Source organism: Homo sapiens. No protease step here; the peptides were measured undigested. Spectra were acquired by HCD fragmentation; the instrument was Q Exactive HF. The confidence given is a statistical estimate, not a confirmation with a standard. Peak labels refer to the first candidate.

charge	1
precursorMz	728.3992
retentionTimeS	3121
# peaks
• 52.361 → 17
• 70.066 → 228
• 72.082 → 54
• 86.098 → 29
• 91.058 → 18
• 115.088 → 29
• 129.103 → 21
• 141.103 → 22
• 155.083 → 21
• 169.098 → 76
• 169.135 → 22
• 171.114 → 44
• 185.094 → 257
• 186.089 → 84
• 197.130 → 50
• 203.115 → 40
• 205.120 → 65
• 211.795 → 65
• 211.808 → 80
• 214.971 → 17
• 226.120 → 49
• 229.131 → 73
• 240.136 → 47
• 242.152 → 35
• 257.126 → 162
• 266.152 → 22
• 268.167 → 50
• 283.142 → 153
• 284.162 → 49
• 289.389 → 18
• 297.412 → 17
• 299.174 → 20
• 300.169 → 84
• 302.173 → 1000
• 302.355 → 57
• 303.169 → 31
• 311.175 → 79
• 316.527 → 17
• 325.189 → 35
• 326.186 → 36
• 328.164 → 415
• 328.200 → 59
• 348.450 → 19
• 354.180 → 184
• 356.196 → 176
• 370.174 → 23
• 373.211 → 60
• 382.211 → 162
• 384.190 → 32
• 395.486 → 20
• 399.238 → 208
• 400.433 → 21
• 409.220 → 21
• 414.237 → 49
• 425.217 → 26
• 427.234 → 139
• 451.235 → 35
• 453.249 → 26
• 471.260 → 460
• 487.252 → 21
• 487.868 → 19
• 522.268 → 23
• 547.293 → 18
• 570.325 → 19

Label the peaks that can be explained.
302.17 = y3; 70.07 = imm(P); 399.24 = a6; 356.20 = b5; 257.13 = AGGA internal; 283.14 = GGAP internal; 427.23 = b6; 186.09 = AGG internal; 205.12 = y2; 373.21 = y4; 328.20 = a5; 72.08 = imm(V); 226.12 = GAP internal; 284.16 = y3-H2O; 171.11 = b2; 242.15 = b3; 409.22 = b6-H2O; 487.25 = y6; 299.17 = b4

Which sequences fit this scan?
1. AVAGGAPSV: confident